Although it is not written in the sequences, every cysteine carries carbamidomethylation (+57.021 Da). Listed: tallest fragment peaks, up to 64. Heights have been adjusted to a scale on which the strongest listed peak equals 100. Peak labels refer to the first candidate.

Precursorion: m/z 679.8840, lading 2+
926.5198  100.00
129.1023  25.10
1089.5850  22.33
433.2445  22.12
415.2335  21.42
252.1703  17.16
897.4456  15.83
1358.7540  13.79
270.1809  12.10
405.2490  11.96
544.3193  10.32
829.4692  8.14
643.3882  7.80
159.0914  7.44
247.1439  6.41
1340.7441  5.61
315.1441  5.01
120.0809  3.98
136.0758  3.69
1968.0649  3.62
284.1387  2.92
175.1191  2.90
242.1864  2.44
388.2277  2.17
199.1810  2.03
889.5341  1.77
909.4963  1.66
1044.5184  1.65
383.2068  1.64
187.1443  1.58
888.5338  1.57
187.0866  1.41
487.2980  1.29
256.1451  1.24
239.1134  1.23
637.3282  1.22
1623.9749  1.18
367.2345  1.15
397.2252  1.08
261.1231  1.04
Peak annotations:
y1 +R 175.1191
y3 +VN 388.2277
y4 +V 487.2980
y5 +G 544.3193
y6 +V 643.3882
y7 +W 829.4692
y7++ 415.2335
y8 +P 926.5198
y9 +Y 1089.5850
y8-NH3 909.4963
internal PW-CO 256.1451
internal YP 261.1231
internal PW 284.1387
internal PWV 383.2068
imm Y 136.0758
imm W 159.0914
Peptide call: LRYPWVGVVNR
Confidence: 90%
Mods: none
Calculated mass: 1357.7619 Da
Matched intensity: 55%
Bonds covered: 8 of 10
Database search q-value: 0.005
Order not fixed by the main ion series: L1-R2, V9-N10

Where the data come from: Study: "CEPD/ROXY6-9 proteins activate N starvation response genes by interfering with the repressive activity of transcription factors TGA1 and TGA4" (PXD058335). Species sampled: Arabidopsis thaliana. Experimental condition: strain: Col-0; material: root; treatment: biotin 150 µM, 1 h; extract: streptavidin pull-down of biotinylated proteins. Proteins were subjected to digestion with trypsin. The instrument used was Q Exactive HF. Note that fragments of known charge are reported as if singly charged.